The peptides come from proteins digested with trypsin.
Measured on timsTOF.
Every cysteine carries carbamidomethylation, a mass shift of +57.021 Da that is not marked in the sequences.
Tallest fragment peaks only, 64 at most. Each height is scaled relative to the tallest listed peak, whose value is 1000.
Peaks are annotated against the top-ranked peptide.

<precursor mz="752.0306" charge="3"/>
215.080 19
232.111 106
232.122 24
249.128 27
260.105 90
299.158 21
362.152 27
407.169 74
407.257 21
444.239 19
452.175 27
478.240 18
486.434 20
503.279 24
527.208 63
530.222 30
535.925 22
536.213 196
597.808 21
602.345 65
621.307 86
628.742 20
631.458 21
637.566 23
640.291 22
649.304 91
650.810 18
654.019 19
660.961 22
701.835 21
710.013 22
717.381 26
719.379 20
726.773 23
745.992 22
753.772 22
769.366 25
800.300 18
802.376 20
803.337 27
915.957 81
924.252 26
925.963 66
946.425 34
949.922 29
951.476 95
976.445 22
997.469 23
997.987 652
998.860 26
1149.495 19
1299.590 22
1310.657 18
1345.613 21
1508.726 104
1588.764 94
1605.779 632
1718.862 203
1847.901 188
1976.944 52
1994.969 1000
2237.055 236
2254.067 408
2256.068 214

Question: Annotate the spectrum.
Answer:
mz,ion
232.111,a2
260.105,b2
407.169,b3
478.240,int(DKPH)
503.279,y4
527.208,int(PAEND)
536.213,b4
597.808,y10(2+)
602.345,y5
621.307,a5
649.304,b5
717.381,y6
769.366,b13(2+)
946.425,b8
951.476,y8
997.469,b17(2+)
997.987,y17(2+)
1508.726,y13
1588.764,y14-17
1605.779,y14
1718.862,y15
1847.901,y16
1976.944,y17-18
1994.969,y17
2254.067,precursor

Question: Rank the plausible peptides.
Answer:
* CVFELPAENDKPHDVEINK [confident]

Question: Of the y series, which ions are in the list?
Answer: y4, y5, y6, y8, y10, y13, y14, y15, y16 and y17.

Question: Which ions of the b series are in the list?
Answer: b2, b3, b4, b5, b8, b13 and b17.